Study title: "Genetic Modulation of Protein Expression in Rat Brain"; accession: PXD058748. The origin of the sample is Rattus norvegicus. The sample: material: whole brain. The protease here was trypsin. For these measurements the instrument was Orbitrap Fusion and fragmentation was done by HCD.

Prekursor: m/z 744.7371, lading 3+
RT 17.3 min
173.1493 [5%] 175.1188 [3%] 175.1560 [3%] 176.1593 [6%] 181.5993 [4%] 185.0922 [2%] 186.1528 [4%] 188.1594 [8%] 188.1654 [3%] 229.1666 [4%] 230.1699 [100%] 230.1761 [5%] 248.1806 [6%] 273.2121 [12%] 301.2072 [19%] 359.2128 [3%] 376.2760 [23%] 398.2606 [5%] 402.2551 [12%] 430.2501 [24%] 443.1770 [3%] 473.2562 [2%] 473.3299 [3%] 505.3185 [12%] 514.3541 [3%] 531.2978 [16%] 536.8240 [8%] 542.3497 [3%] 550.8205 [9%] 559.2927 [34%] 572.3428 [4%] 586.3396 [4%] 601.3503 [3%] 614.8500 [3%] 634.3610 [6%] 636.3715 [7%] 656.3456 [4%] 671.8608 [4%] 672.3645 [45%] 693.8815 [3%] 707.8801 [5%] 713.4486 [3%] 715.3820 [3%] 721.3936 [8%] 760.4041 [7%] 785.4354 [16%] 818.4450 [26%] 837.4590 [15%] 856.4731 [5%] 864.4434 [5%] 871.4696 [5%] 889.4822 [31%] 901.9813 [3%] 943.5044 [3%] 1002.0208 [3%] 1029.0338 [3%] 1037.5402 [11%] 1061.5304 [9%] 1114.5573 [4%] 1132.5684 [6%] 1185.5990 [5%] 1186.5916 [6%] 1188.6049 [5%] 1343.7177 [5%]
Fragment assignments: 185.0922: int(PS), 230.1699: whole tag, 273.2121: a1, 301.2072: b1, 376.2760: y1, 402.2551: a2, 430.2501: b2, 443.1770: int(EEPS), 505.3185: y2, 531.2978: a3, 542.3497: int(PSK(tmt)), 550.8205: b6^2+, 559.2927: b3, 586.3396: b7^2+, 601.3503: int(K(tmt)AGD), 614.8500: b8^2+, 634.3610: y3, 656.3456: b4, 672.3645: b9^2+, 707.8801: b10^2+, 721.3936: y4, 785.4354: int(PSK(tmt)AGD), 818.4450: y5, 837.4590: y12^2+, 864.4434: b13^2+, 871.4696: y6-18, 889.4822: y6, 901.9813: y13^2+, 1061.5304: y8, 1114.5573: y9-18, 1132.5684: y9, 1343.7177: b9
Suggested sequence: (tmt)-AEEPSK(tmt)AGDAPSEEK(tmt) [99%]
Calculated mass: 2231.1890 Da; Bond coverage: 13 of 14; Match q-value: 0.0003; Species: Rattus norvegicus; Neutral mass: 2231.189 Da; Residues the ladder does not order: S5-K6